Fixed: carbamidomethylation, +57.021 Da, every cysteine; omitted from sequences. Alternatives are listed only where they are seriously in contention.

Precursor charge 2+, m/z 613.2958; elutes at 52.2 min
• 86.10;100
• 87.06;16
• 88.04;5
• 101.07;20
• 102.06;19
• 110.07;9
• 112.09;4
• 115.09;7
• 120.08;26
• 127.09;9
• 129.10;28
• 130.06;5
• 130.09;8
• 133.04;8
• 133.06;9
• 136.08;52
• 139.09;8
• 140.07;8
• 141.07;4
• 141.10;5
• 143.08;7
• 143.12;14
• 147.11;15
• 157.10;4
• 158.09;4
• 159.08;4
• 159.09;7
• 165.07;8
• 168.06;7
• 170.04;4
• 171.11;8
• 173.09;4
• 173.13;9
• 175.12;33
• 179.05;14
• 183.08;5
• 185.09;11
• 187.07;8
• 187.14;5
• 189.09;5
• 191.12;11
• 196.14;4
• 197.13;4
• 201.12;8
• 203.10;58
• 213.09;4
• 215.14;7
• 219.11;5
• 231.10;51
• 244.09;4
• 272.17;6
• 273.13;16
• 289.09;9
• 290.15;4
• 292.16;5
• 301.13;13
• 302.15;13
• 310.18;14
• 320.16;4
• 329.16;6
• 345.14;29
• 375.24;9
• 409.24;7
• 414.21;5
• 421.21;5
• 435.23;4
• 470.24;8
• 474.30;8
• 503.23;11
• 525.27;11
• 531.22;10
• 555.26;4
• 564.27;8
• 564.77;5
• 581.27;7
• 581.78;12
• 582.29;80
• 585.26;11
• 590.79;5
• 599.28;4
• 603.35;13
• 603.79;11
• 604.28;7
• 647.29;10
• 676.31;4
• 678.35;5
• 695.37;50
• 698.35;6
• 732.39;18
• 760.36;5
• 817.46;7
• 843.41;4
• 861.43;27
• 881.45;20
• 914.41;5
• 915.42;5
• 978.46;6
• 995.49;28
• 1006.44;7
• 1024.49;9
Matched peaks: y1 = 147.11, y2 = 310.18, y4 = 525.27, y5 = 582.29, y6 = 695.37, y7 = 881.45, y8 = 995.49, b2 = 231.10, b3 = 345.14, b4 = 531.22, y1-H2O = 129.10, y1-NH3 = 130.09, y2-H2O = 292.16, y3-NH3 = 421.21, y5-H2O = 564.27, y6-NH3 = 678.35, y8-NH3 = 978.46, b2-H2O = 213.09, a2 = 203.10, a4 = 503.23, internal IG-CO = 143.12, internal IG = 171.11, internal EN = 244.09, internal NWI = 414.21, Imm-L/I = 86.10, Imm-N = 87.06, Imm-Q = 101.07, Imm-E = 102.06, Imm-Y = 136.08, Imm-W = 159.09
Best candidate: TENWIGSQYK
Confidence in the match: 99%
Competing matches: none
Modified residues: none
Formula: C55H80N14O18
Bonds covered: 7 of 9
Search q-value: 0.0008
Protein match: Ferroxidase HEPHL1 (HEPHL1, Q6MZM0)
Taxon: Homo sapiens

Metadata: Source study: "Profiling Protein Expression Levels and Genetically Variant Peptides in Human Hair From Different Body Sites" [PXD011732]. The sample was obtained from Homo sapiens. Digestion: trypsin. Recorded with HCD fragmentation (instrument: Q Exactive).